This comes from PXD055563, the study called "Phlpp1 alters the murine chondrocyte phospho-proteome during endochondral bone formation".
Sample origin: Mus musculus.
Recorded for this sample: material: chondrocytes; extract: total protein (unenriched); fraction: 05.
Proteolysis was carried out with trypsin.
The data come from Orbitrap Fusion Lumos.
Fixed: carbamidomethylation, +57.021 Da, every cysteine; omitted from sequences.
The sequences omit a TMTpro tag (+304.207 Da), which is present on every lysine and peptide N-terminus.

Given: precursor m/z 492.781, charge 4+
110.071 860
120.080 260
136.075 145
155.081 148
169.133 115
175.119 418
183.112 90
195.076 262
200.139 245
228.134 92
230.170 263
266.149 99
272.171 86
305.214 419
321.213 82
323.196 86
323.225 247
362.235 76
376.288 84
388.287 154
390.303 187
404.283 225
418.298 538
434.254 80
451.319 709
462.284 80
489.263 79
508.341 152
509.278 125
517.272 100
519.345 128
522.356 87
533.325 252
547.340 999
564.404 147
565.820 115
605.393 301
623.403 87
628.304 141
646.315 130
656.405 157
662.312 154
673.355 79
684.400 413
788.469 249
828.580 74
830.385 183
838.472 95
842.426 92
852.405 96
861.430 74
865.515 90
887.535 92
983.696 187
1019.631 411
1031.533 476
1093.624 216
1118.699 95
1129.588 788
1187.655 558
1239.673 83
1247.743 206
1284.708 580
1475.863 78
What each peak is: imm H = 110.071; int PG = 155.081; tag ion = 305.214; a1 = 390.303; b1 = 418.298; y1 = 451.319; y7++ = 509.278; a2 = 519.345; y2 = 522.356; b2 = 547.340; y8++ = 565.820; y3-H2O = 605.393; y3 = 623.403; a3 = 656.405; b10++ = 673.355; b3 = 684.400; b5 = 838.472; y9 = 1187.655; y10 = 1284.708
Match: IEHPGLSIGDTAK and a sodium ion in place of a proton (+21.982 Da), position not fixed by the fragments
Confidence: 0.90
Next best: nothing close
Neutral mass: 1967.095 Da